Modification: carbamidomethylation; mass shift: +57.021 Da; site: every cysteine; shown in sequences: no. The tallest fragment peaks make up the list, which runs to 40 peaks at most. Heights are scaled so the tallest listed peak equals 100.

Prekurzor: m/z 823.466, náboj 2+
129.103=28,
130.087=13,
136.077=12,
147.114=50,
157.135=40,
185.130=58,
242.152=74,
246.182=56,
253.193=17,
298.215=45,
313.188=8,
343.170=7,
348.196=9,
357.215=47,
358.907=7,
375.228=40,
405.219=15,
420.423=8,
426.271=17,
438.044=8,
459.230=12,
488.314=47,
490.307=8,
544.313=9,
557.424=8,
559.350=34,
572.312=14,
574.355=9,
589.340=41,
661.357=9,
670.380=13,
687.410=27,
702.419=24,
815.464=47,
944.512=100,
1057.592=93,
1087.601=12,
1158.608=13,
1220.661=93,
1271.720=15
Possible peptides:
  ALLQYLEQQALEVK (prob. 99%)
Modifications: none
Theoretical neutral mass: 1644.9087 Da
Taxon: Homo sapiens
Measured neutral mass: 1644.917 Da
Assignments: 129.103 -> y1-H2O, 130.087 -> y1-NH3, 136.077 -> Imm-Y, 147.114 -> y1, 157.135 -> a2, 185.130 -> b2, 242.152 -> int. LQ, 246.182 -> y2, 298.215 -> b3, 313.188 -> int. QAL, 357.215 -> y3-H2O, 375.228 -> y3, 405.219 -> int. LQY, 426.271 -> b4, 488.314 -> y4, 559.350 -> y5, 572.312 -> b5-NH3, 589.340 -> b5, 670.380 -> y6-NH3, 687.410 -> y6, 702.419 -> b6, 815.464 -> y7, 944.512 -> y8, 1057.592 -> y9, 1087.601 -> b9, 1158.608 -> b10, 1220.661 -> y10, 1271.720 -> b11

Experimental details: Taxonomy: Homo sapiens. The experiment used HCD for fragmentation.